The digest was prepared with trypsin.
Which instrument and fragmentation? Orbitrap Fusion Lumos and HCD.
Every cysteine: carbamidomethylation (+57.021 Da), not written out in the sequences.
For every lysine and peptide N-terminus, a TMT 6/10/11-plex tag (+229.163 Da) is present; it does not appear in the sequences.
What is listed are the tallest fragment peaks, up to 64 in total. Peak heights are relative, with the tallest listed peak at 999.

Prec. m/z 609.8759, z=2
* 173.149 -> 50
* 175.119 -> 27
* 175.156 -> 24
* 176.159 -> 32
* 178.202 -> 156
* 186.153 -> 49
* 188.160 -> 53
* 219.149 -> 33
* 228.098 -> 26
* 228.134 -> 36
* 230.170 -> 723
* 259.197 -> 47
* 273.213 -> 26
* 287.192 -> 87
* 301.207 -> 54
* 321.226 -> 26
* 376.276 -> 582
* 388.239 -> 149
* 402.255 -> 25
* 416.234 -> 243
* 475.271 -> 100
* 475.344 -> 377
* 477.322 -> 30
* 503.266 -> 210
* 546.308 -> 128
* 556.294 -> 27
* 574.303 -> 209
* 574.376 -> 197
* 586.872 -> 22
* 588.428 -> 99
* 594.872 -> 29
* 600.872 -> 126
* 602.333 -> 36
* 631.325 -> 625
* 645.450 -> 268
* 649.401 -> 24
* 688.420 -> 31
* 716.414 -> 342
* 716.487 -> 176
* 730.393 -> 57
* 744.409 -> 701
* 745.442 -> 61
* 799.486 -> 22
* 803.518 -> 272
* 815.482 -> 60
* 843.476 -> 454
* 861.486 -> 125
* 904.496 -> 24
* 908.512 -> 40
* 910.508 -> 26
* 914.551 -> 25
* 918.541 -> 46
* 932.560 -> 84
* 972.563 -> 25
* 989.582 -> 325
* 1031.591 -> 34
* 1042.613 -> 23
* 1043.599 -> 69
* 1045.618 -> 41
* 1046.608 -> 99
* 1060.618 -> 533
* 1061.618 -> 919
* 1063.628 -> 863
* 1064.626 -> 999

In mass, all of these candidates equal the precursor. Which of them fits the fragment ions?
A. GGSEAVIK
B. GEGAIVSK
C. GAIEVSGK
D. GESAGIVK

The peptide is GESAGIVK (D). Totals of matched b and y ions: 7 for A, 6 for B, 4 for C and 14 for D.

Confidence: high, 99%
Labelled peaks:
* 230.170 = whole tag
* 259.197 = a1
* 287.192 = b1
* 376.276 = y1
* 388.239 = a2
* 416.234 = b2
* 475.271 = a3
* 475.344 = y2
* 503.266 = b3
* 546.308 = a4
* 556.294 = b4-18
* 574.303 = b4
* 588.428 = y3
* 600.872 = p-18(2+)
* 631.325 = b5
* 645.450 = y4
* 716.414 = a6
* 716.487 = y5
* 744.409 = b6
* 803.518 = y6
* 815.482 = a7
* 843.476 = b7
* 914.551 = y7-18
* 932.560 = y7